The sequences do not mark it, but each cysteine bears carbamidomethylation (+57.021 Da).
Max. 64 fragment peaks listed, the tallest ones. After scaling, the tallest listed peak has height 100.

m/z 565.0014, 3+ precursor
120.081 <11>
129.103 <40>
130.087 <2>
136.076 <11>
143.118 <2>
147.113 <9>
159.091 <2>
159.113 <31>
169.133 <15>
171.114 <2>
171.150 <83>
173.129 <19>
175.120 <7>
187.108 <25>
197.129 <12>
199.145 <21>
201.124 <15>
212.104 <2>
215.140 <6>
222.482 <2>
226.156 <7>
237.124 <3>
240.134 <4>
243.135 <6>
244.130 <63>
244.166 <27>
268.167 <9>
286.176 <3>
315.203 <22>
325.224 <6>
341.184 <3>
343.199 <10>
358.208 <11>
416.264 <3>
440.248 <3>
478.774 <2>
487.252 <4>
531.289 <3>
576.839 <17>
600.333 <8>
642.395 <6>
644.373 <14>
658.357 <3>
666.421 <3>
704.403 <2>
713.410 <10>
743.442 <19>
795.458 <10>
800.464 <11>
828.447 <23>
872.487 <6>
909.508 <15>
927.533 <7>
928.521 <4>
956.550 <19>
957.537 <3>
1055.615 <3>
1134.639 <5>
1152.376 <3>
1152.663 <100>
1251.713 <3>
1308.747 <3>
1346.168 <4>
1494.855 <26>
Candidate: VVSVGVPVKDLLENPK
Confidence in the match: 99%
Close rivals: none
Mods: none; Molecular formula: C77H133N19O23; Theoretical neutral mass: 1691.9822 Da; Error: +0.1 ppm; Share of listed intensity explained: 75%; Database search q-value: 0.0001; Neutral mass: 1691.982 Da; Order not fixed by the main ion series: none
Matched peaks:
mz,ion
147.113,y1
244.166,y2
358.208,y3
487.252,y4
244.130,y4++
600.333,y5
713.410,y6
828.447,y7
956.550,y8
478.774,y8++
1055.615,y9
1152.663,y10
576.839,y10++
1251.713,y11
1308.747,y12
704.403,y13++
1494.855,y14
199.145,b2
286.176,b3
129.103,y1-H2O
130.087,y1-NH3
226.156,y2-H2O
341.184,y3-NH3
1134.639,y10-H2O
268.167,b3-H2O
171.150,a2
159.113,int. VS-CO
169.133,int. VP-CO
187.108,int. VS
197.129,int. VP
212.104,int. NP
215.140,int. LE-CO
243.135,int. LE
325.224,int. PVK
343.199,int. VKD
440.248,int. PVKD
666.421,int. PVKDLL

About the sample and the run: Biological source: Verticillium dahliae JR2. The sample: strain: JR2; material: mycelium; medium: potato dextrose medium; time: 72 h growth; extract: GFP-Trap affinity pull-down. The peptides result from digestion with trypsin. What were the spectra measured on? Q Exactive HF. Charge deconvolution was applied to those fragments whose charge was readable.